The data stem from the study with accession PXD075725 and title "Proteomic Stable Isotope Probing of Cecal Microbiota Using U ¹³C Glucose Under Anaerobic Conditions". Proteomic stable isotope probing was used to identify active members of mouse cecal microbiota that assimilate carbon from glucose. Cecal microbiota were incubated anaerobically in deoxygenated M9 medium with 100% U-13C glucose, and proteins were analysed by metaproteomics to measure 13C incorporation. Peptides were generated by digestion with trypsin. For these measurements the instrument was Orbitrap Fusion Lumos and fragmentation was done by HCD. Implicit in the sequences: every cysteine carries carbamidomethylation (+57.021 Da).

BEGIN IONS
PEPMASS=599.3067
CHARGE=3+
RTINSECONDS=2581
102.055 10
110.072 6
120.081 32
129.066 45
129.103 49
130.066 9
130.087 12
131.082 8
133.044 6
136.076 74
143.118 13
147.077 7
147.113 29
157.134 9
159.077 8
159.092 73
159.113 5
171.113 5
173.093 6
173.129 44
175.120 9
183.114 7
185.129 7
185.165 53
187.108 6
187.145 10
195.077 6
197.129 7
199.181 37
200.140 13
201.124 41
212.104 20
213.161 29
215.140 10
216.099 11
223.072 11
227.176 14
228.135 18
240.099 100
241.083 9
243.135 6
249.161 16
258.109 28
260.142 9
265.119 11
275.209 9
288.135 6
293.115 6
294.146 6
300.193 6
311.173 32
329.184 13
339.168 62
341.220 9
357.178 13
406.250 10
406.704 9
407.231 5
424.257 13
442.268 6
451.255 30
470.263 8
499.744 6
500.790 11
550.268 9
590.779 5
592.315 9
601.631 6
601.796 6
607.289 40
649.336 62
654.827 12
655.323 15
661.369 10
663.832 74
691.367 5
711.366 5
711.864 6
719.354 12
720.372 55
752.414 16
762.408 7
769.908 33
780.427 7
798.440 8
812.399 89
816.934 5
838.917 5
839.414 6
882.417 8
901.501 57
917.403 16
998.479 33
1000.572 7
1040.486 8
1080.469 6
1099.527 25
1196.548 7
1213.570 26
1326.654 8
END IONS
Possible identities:
  EQVIINTWYGGEMKK	75%
  EQVILNTWYGGEMKK	25%
Neutral mass: 1794.898 Da
Ion assignments, assuming the first: 147.113 y1; 275.209 y2; 406.250 y3; 592.315 y5; 649.336 y6; 812.399 y7; 406.704 y7++; 998.479 y8; 499.744 y8++; 1099.527 y9; 550.268 y9++; 1213.570 y10; 607.289 y10++; 1326.654 y11; 663.832 y11++; 720.372 y12++; 769.908 y13++; 258.109 b2; 357.178 b3; 470.263 b4; 798.440 b7; 129.103 y1-H2O; 130.087 y1-NH3; 1196.548 y10-NH3; 654.827 y11-H2O++; 655.323 y11-NH3++; 711.366 y12-H2O++; 711.864 y12-NH3++; 240.099 b2-H2O; 241.083 b2-NH3; 339.168 b3-H2O; 780.427 b7-H2O; 102.055 a1; 329.184 a3; 442.268 a4; 185.165 internal VI-CO; 199.181 internal II-CO; 200.140 internal QV-CO; 213.161 internal VI; 216.099 internal NT; 227.176 internal II; 228.135 internal QV; 260.142 internal MK; 288.135 internal TW; 341.220 internal QVI; 136.076 imm(Y); 159.092 imm(W)